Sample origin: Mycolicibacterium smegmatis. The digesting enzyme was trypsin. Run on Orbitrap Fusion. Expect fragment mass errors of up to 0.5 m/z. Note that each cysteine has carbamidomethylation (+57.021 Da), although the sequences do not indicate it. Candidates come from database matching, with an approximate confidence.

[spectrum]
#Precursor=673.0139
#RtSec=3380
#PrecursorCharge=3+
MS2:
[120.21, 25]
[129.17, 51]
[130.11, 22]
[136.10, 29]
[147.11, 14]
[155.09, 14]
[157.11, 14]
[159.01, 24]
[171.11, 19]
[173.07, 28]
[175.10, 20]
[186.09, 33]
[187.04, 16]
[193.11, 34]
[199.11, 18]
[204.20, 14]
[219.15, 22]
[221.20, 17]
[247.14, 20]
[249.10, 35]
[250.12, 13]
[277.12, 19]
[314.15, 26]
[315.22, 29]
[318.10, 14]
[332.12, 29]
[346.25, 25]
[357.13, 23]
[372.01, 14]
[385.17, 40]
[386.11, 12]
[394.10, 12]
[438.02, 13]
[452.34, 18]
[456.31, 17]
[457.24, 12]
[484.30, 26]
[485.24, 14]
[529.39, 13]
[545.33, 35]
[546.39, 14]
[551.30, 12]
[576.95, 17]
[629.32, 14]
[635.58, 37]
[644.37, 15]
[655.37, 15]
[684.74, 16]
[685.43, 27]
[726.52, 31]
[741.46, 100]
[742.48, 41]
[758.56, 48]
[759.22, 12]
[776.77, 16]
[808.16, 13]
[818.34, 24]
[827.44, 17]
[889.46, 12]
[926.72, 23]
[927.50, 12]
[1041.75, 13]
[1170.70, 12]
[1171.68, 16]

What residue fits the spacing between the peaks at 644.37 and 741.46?
gap=97.09; residue=proline (P); residue mass=97.05

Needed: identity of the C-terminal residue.
Arginine (R)

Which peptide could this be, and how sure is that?
1. ESDAVM(+15.99)VVEDGKPVGVLTR | confident, 99%

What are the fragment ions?
741.46 = y7, 758.56 = y14²⁺, 742.48 = y7 M+1, 385.17 = b4-H2O or y11-H2O³⁺, 635.58 = y12²⁺, 545.33 = y5, 332.12 = b3, 314.15 = b3-H2O, 484.30 = b5-H2O, 926.72 = y9, 175.10 = y1, 199.11 = b2-H2O, 644.37 = y6, 157.11 = y1-H2O, 808.16 = y15²⁺, 1041.75 = y10, 1170.70 = y11